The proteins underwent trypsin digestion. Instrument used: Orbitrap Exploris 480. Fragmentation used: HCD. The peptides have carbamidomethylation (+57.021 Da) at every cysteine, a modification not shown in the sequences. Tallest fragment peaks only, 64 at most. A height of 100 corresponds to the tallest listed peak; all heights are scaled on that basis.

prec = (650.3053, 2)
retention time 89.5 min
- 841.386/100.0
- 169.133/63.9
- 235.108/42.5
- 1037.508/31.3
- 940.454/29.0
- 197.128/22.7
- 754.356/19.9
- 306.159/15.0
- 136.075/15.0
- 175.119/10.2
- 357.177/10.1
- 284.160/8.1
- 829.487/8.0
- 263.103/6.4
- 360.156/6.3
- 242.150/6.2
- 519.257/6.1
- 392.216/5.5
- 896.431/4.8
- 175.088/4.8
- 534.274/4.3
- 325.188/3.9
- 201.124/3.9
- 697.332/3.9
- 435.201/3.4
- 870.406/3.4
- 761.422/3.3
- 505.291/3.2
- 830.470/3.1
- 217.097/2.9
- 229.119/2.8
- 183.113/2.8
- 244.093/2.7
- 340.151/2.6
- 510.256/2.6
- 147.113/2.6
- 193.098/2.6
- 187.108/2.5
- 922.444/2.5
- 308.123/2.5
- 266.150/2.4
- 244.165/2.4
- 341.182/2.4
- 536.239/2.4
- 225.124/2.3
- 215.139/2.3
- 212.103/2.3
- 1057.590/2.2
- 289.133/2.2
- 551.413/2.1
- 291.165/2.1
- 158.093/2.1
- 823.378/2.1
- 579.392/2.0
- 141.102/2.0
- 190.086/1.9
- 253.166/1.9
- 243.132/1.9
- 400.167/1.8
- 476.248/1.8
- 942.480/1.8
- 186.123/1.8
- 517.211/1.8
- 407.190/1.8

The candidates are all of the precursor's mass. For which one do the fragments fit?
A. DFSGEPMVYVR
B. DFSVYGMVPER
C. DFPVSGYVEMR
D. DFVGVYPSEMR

C, i.e. DFPVSGYVEMR. The b and y ions that match come to 4 for A, 4 for B, 12 for C and 6 for D.

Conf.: very high, 99%
Fragment ions:
- 841.386: y7
- 169.133: PV-CO internal
- 235.108: a2
- 1037.508: y9
- 940.454: y8
- 197.128: PV internal
- 754.356: y6
- 306.159: y2
- 136.075: Y immonium
- 175.119: y1
- 284.160: PVS internal
- 263.103: b2
- 360.156: b3
- 519.257: y9++
- 534.274: y4
- 201.124: VE-CO internal
- 697.332: y5
- 435.201: y3
- 229.119: VE internal
- 510.256: y9-H2O++
- 187.108: VS internal
- 922.444: y8-H2O
- 308.123: SGY internal
- 266.150: PVS-H2O internal
- 341.182: PVSG internal
- 289.133: y2-NH3
- 158.093: y1-NH3
- 823.378: y7-H2O
- 407.190: VSGY internal